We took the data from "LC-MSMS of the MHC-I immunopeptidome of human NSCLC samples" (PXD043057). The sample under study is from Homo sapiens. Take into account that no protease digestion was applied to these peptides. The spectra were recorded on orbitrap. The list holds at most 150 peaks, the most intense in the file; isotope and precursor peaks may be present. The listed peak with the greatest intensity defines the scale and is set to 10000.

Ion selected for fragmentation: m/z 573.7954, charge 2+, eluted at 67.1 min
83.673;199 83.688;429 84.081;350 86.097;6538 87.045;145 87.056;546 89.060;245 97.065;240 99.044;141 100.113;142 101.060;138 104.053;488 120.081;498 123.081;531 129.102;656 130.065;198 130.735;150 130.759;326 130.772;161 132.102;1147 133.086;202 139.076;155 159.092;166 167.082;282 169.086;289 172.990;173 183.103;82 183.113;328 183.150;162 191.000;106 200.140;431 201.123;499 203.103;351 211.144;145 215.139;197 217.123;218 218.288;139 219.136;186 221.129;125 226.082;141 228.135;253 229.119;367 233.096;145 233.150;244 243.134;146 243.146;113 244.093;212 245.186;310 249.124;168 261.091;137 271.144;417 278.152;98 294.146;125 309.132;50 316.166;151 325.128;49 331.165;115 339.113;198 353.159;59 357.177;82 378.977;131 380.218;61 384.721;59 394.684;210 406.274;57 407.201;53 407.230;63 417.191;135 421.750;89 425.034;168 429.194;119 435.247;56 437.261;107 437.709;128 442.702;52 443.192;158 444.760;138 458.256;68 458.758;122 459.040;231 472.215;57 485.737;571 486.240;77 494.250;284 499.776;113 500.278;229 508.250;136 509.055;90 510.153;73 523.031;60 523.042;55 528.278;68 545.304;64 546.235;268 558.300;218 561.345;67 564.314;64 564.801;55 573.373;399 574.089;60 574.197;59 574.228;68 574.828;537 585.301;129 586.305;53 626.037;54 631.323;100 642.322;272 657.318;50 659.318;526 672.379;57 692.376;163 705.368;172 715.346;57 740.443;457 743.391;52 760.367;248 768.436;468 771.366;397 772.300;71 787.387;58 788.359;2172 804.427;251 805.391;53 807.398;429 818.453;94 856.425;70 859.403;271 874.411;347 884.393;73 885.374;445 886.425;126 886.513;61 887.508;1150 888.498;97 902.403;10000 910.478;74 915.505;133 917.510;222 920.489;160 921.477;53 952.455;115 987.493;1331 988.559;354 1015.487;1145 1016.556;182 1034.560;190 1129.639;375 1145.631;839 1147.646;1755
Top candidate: MERELENII - 99%
Modifications: none
Calculated mass: 1145.5751 Da
Error: +1.0 ppm
Share of listed intensity explained: 53%
Bonds covered: 7 of 8
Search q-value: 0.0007
Neutral mass: 1145.576 Da
Fragment assignments: imm(L/I) (86.097) | imm(N) (87.056) | imm(M) (104.053) | y1 (132.102) | internal NI-CO (200.140) | internal EL-CO (215.139) | internal EN-H2O (226.082) | internal NI (228.135) | a2 (233.096) | internal EL (243.134) | internal EN (244.093) | y2 (245.186) | b2 (261.091) | internal LEN (357.177) | b6++ (394.684) | b3 (417.191) | b7-H2O++ (442.702) | b7-NH3++ (443.192) | b8++ (508.250) | internal EREL (528.278) | b4 (546.235) | a5 (631.323) | b5 (659.318) | a6 (760.367) | b6 (788.359) | a7 (874.411) | b7-H2O (884.393) | b7-NH3 (885.374) | b7 (902.403) | a8 (987.493) | b8 (1015.487)